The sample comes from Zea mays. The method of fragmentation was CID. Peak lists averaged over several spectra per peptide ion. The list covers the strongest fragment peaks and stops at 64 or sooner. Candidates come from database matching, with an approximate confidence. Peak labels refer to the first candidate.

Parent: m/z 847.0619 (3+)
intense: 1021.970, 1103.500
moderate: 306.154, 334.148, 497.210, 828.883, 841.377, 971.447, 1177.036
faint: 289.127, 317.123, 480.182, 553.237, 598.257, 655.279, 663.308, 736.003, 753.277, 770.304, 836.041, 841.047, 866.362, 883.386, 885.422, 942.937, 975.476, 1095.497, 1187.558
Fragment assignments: y8 at 975.476 | y10 at 1187.558 | y14++ at 828.883 | y15++ at 885.422 | y16++ at 942.937 | y17++ at 971.447 | y18++ at 1021.970 | y19++ at 1103.500 | y19+++ at 736.003 | y20++ at 1177.036 | b2 at 334.148 | b3 at 497.210 | b4 at 598.257 | b5 at 655.279 | b6 at 770.304 | b7 at 883.386 | a2 at 306.154 | parent-H2O+++ at 841.047 | parent-NH3+++ at 841.377
First choice: WFYTGDIGQFHPDGC(cam)LEIIDR
How sure: 90%
Modifications: carbamidomethylation on C15; Molecular formula: C116H163N29O34S; Calculated mass: 2538.1638 Da; Bonds covered: 9 of 20; Residues whose order the peaks leave open: G8-H11, P12-D13, G14-R21